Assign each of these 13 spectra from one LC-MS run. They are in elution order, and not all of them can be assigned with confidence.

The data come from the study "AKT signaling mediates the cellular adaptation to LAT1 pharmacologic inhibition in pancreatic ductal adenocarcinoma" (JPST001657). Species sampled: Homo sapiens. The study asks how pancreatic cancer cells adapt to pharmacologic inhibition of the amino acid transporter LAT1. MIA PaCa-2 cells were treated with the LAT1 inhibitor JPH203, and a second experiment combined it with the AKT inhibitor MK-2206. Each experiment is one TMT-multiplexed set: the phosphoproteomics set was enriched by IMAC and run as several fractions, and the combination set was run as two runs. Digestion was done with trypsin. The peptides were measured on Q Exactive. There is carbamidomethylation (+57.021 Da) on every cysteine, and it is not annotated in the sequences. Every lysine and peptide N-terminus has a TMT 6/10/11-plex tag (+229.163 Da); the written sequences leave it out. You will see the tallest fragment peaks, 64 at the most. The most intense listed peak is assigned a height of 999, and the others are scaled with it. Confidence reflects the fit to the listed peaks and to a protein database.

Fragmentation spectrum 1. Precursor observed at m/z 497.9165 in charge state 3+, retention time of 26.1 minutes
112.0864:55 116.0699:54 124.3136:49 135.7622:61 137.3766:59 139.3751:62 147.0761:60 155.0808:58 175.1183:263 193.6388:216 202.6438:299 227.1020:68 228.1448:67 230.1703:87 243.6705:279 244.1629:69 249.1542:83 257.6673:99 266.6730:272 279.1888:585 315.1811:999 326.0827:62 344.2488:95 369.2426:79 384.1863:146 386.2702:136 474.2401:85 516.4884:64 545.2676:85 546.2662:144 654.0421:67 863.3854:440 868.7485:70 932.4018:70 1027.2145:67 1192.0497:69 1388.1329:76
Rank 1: RQN(+0.98)GSSSSGPER
Certainty: 99%
Labelled peaks:
- 315.18: b3^2
- 863.39: y9
- 175.12: y1
- 193.64: b1^2
- 384.19: y3-NH3
- 546.27: b9^2
- 386.27: b1
- 257.67: b2^2
- 230.17: whole tag
- 474.24: b7^2
- 545.27: y5
- 249.15: b2-NH3^2
- 227.10: PE internal
- 155.08: GP internal
- 112.09: immonium R-NH3

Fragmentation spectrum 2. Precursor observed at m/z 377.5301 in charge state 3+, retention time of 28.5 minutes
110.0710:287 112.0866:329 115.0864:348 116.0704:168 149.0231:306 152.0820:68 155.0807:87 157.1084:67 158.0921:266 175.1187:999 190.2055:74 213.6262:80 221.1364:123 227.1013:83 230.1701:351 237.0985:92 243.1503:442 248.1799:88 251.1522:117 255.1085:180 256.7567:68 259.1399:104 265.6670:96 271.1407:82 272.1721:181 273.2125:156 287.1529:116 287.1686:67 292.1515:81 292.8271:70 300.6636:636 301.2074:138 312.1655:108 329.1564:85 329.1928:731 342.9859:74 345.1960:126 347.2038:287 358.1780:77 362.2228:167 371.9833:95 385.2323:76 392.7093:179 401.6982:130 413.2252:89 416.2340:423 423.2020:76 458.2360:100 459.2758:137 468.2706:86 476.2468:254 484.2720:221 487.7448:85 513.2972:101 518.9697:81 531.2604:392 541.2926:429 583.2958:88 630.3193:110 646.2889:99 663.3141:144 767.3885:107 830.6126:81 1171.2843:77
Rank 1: ADDDRGPR
Certainty: 99%
Labelled peaks:
- 175.12: y1
- 329.19: y3
- 300.66: y5^2
- 243.15: y4^2
- 416.23: b2
- 531.26: b3
- 230.17: whole tag
- 112.09: immonium R-NH3
- 158.09: y1-NH3
- 272.17: y2
- 273.21: a1
- 301.21: b1
- 401.70: b5^2
- 312.17: y3-NH3
- 646.29: b4
- 583.30: y5-NH3
- 155.08: GP internal
- 468.27: y4-NH3
- 329.16: DRG internal
- 292.15: y5-NH3^2
- 358.18: y6^2
- 157.11: y1-H2O

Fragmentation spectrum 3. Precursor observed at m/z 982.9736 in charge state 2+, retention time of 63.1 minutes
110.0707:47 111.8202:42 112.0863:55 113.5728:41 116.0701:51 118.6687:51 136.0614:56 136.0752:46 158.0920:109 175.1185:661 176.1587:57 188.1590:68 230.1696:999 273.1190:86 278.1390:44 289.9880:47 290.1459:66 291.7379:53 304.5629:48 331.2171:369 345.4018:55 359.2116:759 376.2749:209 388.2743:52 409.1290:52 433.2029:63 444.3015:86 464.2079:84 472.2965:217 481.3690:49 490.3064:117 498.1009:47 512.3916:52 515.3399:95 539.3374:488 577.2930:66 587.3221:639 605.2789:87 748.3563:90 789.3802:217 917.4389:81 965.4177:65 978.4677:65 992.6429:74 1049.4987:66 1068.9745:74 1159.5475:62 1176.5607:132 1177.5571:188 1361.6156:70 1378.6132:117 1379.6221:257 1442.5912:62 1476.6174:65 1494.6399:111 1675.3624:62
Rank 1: EIN(+0.98)SDQATQGNISSDR
Certainty: 99%
Labelled peaks:
- 230.17: whole tag
- 359.21: b1
- 175.12: y1
- 587.32: b3
- 331.22: a1
- 789.38: b5
- 472.30: b2
- 1177.56: y11 M+1
- 1176.56: y11
- 1378.61: y13
- 158.09: y1-NH3
- 748.36: y7
- 444.30: a2
- 273.12: y2-NH3
- 464.21: y4
- 917.44: b6
- 290.15: y2
- 577.29: y5
- 1476.62: y14-NH3
- 112.09: immonium R-NH3

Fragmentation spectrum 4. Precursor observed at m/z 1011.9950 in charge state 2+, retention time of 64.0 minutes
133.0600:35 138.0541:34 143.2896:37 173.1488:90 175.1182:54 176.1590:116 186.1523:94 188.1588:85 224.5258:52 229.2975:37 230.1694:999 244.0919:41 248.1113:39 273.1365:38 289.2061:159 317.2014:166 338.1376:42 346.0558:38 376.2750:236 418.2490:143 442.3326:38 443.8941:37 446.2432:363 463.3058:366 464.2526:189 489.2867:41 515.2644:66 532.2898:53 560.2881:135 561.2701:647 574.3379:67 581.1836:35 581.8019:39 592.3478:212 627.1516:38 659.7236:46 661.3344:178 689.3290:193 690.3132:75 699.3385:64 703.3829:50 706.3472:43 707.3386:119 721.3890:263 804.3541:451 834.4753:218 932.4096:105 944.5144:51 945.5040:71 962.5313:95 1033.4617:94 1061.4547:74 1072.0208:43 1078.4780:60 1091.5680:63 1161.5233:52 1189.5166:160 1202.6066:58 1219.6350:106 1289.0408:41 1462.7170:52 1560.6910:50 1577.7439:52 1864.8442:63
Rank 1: SEN(+0.98)ENQEQIEESK
Certainty: 75%
Lower-ranked matches: SENEN(+0.98)QEQIEESK, probability 20%
The doubt is over which residue is modified.
Labelled peaks, taking the likeliest candidate:
- 230.17: whole tag
- 561.27: b3
- 804.35: b5
- 463.31: y2
- 446.24: b2
- 721.39: y4
- 376.28: y1
- 834.48: y5
- 592.35: y3
- 317.20: b1
- 1189.52: b8
- 289.21: a1
- 418.25: a2
- 1219.64: y8
- 932.41: b6
- 962.53: y6
- 1033.46: a7
- 690.31: b4
- 1061.45: b7
- 945.50: y6-NH3
- 574.34: y3-H2O
- 1091.57: y7
- 1202.61: y8-NH3
- 1577.74: y11
- 1161.52: a8
- 1462.72: y10
- 944.51: y6-H2O
- 703.38: y4-H2O
- 1560.69: b11
- 244.09: EN internal

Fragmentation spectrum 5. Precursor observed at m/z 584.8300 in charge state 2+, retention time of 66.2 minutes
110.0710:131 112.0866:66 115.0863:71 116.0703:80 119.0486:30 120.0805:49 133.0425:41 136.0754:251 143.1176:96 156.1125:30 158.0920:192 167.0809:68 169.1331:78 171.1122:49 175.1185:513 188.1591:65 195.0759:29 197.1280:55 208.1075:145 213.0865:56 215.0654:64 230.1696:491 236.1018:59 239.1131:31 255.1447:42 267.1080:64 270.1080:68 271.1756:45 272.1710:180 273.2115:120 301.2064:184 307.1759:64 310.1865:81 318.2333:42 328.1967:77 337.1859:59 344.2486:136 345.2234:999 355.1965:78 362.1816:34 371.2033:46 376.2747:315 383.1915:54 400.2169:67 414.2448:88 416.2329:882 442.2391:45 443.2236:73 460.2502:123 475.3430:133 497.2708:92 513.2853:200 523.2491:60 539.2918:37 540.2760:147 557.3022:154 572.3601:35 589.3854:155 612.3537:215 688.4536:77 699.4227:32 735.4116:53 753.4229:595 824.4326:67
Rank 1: ADPVPN(+0.98)GLR
Certainty: 99%
Labelled peaks:
- 345.22: y3
- 416.23: b2
- 753.42: y7
- 175.12: y1
- 230.17: whole tag
- 612.35: b4
- 513.29: b3
- 158.09: y1-NH3
- 301.21: b1
- 557.30: y5
- 540.28: y5-NH3
- 460.25: y4
- 273.21: a1
- 143.12: GL-CO internal
- 169.13: PV-CO internal
- 328.20: y3-NH3
- 443.22: y4-NH3
- 270.11: PN(+0.98)G internal
- 824.43: b6
- 112.09: immonium R-NH3
- 213.09: DP internal
- 197.13: PV internal
- 383.19: PN(+0.98)GL internal
- 171.11: GL internal
- 271.18: y2-NH3
- 442.24: y4-H2O

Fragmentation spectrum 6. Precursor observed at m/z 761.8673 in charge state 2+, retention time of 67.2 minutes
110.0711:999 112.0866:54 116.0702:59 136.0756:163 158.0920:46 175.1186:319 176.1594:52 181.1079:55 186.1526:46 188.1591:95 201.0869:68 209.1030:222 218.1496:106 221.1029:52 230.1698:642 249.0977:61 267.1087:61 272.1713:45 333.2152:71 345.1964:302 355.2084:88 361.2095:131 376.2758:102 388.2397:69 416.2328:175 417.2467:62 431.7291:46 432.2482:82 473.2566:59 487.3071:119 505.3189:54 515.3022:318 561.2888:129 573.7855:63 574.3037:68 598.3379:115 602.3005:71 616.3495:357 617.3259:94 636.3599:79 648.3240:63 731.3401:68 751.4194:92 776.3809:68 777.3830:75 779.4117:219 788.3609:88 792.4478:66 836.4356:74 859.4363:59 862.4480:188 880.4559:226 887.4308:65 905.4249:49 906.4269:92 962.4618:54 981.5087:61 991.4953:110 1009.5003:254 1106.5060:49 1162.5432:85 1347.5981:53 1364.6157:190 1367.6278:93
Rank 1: MAESQEAELER selected as M+1
Certainty: 35%
Lower-ranked matches: MAESQ(+0.98)EAELER, probability 25%
Deamidation and a 13C precursor both add about 1 Da.
Labelled peaks, taking the likeliest candidate:
- 230.17: whole tag
- 175.12: y1
- 361.21: b1
- 561.29: b3
- 617.33: y5
- 906.43: b6 M+1
- 432.25: b2
- 777.38: b5 M+1
- 333.22: a1
- 776.38: b5
- 648.32: b4
- 417.25: y3
- 112.09: immonium R-NH3
- 905.42: b6
- 158.09: y1-NH3

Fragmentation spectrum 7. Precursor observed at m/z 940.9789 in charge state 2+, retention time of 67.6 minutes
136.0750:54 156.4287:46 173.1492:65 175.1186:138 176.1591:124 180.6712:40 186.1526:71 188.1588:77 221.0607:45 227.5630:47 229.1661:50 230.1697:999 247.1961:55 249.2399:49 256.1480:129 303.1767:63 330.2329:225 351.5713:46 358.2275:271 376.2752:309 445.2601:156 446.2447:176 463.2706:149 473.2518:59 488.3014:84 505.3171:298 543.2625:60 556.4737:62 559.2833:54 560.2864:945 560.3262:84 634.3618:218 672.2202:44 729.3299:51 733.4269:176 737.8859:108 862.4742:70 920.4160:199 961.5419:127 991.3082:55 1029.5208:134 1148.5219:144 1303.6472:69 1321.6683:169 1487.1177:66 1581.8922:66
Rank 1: QSN(+0.98)ASSDVEVEEK
Certainty: 98%
Labelled peaks:
- 230.17: whole tag
- 560.29: b3
- 376.28: y1
- 505.32: y2
- 358.23: b1
- 330.23: a1
- 634.36: y3
- 920.42: b7
- 733.43: y4
- 1321.67: y10
- 445.26: b2
- 1148.52: b9
- 961.54: y6
- 862.47: y5
- 1303.65: y10-H2O
- 543.26: b3-NH3

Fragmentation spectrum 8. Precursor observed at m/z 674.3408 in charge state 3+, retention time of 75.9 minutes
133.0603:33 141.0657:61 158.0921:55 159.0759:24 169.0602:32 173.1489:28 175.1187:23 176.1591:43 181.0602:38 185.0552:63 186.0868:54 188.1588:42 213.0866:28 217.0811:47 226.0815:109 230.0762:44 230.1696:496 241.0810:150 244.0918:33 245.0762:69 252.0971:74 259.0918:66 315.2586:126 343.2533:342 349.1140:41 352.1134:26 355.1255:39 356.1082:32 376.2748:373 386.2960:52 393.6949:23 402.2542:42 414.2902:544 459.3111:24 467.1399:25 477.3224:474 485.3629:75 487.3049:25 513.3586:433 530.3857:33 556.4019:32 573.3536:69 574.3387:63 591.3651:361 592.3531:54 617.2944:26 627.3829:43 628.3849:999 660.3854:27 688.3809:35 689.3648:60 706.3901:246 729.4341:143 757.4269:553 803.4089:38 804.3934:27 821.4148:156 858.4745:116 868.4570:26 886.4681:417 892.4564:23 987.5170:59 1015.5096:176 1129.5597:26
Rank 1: LAVDEEENADN(+0.98)NTK
Certainty: 90%
Lower-ranked matches: LAVDEEENADNN(+0.98)TK, probability 5%
The doubt is over which residue is modified.
Labelled peaks, taking the likeliest candidate:
- 628.38: b4
- 757.43: b5
- 414.29: b2
- 230.17: whole tag
- 477.32: y2
- 513.36: b3
- 886.47: b6
- 376.27: y1
- 591.37: y3
- 343.25: b1
- 706.39: y4
- 1015.51: b7
- 821.41: y5
- 241.08: EE-H2O internal
- 729.43: a5
- 315.26: a1
- 858.47: a6
- 226.08: EN-H2O internal
- 485.36: a3
- 573.35: y3-H2O
- 245.08: DE internal
- 259.09: EE internal
- 574.34: y3-NH3
- 689.36: y4-NH3
- 987.52: a7
- 158.09: NA-CO internal
- 186.09: NA internal
- 386.30: a2
- 217.08: DE-CO internal
- 230.08: N(+0.98)N internal
- 803.41: y5-H2O
- 688.38: y4-H2O
- 244.09: EN internal
- 804.39: y5-NH3
- 868.46: b6-H2O
- 1129.56: b8
- 459.31: y2-H2O
- 892.46: y6

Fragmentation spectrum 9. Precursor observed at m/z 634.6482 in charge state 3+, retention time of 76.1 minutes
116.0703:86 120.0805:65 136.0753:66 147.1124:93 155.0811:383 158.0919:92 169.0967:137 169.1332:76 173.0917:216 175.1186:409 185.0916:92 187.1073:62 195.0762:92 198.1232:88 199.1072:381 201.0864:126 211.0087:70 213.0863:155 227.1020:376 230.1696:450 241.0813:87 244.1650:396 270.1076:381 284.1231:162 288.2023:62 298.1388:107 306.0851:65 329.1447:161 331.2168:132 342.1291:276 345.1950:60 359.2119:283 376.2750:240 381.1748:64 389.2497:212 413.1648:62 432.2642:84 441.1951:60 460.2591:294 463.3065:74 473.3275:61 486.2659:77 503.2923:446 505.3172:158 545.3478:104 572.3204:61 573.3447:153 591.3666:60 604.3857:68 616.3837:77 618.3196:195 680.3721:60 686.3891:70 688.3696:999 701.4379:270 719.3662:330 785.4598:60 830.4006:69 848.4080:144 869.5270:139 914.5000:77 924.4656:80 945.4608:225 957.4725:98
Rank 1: ETLDPGDPETN(+0.98)NTIR
Certainty: 98%
Labelled peaks:
- 688.37: b4
- 230.17: whole tag
- 503.29: y4
- 175.12: y1
- 155.08: PG internal
- 199.11: PE-CO internal
- 270.11: DPG internal
- 227.10: PE internal
- 719.37: y6
- 460.26: b2
- 359.21: b1
- 342.13: DPE internal
- 945.46: y8
- 389.25: y3
- 618.32: y5
- 213.09: DP internal
- 573.34: b3
- 848.41: y7
- 331.22: a1
- 545.35: a3
- 957.47: b7
- 158.09: y1-NH3
- 185.09: DP-CO internal
- 432.26: a2
- 486.27: y4-NH3
- 830.40: y7-H2O
- 288.20: y2

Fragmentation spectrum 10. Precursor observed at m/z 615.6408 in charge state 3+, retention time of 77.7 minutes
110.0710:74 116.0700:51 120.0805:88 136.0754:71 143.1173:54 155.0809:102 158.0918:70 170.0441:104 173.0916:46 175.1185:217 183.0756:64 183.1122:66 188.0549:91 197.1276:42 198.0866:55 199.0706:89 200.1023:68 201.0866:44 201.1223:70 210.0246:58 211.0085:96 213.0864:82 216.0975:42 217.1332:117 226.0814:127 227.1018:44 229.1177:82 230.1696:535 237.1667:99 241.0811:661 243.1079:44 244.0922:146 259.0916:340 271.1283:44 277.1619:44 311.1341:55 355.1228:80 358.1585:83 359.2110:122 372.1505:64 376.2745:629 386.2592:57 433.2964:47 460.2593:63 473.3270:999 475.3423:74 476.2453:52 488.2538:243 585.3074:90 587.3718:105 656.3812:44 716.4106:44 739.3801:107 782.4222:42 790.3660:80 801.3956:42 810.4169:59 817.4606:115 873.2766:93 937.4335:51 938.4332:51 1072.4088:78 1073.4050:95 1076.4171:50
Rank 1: EEPPGAPFAENTAER selected as M+1
Certainty: 99%
Labelled peaks:
- 230.17: whole tag
- 488.25: b2
- 175.12: y1
- 359.21: b1
- 739.38: b5
- 585.31: b3
- 120.08: immonium F
- 790.37: y7
- 158.09: y1-NH3
- 460.26: a2
- 810.42: b6
- 476.25: y4
- 938.43: y8 M+1
- 937.43: y8
- 782.42: a6

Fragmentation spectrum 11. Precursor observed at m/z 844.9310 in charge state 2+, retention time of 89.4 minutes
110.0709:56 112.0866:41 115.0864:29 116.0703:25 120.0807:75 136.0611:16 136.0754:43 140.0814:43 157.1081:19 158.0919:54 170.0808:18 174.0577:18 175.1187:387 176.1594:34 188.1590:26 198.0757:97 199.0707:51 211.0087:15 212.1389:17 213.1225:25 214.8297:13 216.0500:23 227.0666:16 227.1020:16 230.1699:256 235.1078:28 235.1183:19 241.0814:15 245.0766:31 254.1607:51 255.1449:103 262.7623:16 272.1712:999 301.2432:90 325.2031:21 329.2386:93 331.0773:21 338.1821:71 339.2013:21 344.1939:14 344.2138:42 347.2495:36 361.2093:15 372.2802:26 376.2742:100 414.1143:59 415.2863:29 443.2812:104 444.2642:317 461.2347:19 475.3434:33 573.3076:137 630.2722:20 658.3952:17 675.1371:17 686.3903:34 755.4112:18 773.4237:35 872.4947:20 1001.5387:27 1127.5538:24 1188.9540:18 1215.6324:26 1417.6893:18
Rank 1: VN(+0.98)EISVEVDSDPR
Certainty: 98%
Labelled peaks:
- 272.17: y2
- 175.12: y1
- 444.26: b2
- 230.17: whole tag
- 573.31: b3
- 255.14: y2-NH3
- 329.24: b1
- 301.24: a1
- 158.09: y1-NH3
- 254.16: y2-H2O
- 112.09: immonium R-NH3
- 773.42: b5
- 686.39: b4
- 245.08: N(+0.98)E internal
- 1001.54: b7
- 1215.63: b9
- 872.49: b6
- 157.11: y1-H2O
- 1417.69: b11
- 755.41: b5-H2O
- 658.40: a4
- 227.07: N(+0.98)E-H2O internal

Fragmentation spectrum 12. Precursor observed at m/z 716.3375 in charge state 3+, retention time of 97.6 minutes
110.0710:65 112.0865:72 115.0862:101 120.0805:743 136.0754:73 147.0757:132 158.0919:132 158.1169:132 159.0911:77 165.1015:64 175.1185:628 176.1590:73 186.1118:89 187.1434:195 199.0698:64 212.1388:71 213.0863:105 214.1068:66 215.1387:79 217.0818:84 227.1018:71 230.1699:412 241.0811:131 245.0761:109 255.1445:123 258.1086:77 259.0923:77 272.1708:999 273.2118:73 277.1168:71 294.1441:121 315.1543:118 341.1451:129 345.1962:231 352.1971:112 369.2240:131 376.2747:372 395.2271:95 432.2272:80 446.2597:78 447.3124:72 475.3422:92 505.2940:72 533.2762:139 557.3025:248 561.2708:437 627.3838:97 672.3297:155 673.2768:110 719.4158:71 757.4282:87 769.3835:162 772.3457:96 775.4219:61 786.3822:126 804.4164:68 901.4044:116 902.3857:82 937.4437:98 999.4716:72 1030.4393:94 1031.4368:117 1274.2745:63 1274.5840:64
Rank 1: N(+0.98)SEPQDEGELFQGVDPR
Certainty: 99%
Labelled peaks:
- 272.17: y2
- 120.08: immonium F
- 175.12: y1
- 561.27: b3
- 230.17: whole tag
- 345.20: b1
- 533.28: a3
- 158.09: y1-NH3
- 341.15: PQD internal
- 786.38: b5
- 255.14: y2-NH3
- 901.40: b6
- 245.08: DE internal
- 213.09: DP internal
- 217.08: SE internal
- 432.23: b2
- 112.09: immonium R-NH3
- 227.10: EP internal
- 199.07: SE-H2O internal

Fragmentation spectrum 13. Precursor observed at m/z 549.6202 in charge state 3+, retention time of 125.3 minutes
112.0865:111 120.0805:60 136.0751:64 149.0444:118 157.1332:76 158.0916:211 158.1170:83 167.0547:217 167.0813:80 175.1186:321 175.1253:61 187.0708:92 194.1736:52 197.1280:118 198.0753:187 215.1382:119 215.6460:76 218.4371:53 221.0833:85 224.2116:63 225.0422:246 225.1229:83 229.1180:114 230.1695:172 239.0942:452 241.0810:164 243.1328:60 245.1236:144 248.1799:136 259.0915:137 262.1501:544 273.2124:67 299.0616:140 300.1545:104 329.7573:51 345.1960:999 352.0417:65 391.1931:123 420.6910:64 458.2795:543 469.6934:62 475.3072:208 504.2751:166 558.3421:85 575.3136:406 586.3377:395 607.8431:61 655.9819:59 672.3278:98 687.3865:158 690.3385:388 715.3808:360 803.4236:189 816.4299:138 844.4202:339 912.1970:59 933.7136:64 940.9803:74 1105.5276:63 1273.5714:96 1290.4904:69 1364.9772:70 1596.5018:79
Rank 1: N(+0.98)LQEEIDALESR
Certainty: 99%
Labelled peaks:
- 345.20: b1
- 262.15: y2
- 458.28: b2
- 575.31: y5
- 586.34: b3
- 690.34: y6
- 715.38: b4
- 844.42: b5
- 175.12: y1
- 158.09: y1-NH3
- 803.42: y7
- 230.17: whole tag
- 504.28: y4
- 241.08: EE-H2O internal
- 687.39: a4
- 245.12: y2-NH3
- 816.43: a5
- 259.09: EE internal
- 391.19: y3
- 215.14: EI-CO internal
- 229.12: ID internal
- 112.09: immonium R-NH3
- 300.15: IDA internal
- 672.33: y6-H2O
- 187.07: DA internal
- 558.34: a3
- 225.12: EI-H2O internal
- 243.13: EI internal